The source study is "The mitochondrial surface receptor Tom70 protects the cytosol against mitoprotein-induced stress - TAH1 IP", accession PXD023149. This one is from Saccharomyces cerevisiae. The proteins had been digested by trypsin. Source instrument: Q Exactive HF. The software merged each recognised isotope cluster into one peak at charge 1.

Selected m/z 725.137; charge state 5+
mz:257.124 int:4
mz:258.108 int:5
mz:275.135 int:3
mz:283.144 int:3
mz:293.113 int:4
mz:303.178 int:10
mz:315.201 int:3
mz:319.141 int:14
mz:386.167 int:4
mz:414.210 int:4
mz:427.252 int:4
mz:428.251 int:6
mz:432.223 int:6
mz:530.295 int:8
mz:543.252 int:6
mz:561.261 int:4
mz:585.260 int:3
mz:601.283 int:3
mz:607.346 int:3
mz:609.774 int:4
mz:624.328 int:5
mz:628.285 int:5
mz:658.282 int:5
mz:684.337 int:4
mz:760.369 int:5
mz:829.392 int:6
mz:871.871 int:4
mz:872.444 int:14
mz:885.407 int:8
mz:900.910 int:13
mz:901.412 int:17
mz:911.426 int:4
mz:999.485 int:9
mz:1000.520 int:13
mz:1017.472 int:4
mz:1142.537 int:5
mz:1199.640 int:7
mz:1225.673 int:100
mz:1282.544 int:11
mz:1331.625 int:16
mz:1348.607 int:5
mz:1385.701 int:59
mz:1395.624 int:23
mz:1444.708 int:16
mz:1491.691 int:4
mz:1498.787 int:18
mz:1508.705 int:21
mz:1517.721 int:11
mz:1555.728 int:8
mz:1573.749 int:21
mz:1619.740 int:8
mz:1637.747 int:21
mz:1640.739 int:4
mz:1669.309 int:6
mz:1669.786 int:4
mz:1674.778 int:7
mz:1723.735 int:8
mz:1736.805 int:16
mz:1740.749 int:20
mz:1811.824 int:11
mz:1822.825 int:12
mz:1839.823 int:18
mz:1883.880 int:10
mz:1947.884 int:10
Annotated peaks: nothing assigned
Proposed peptide: no reliable match
Measured neutral mass: 3620.649 Da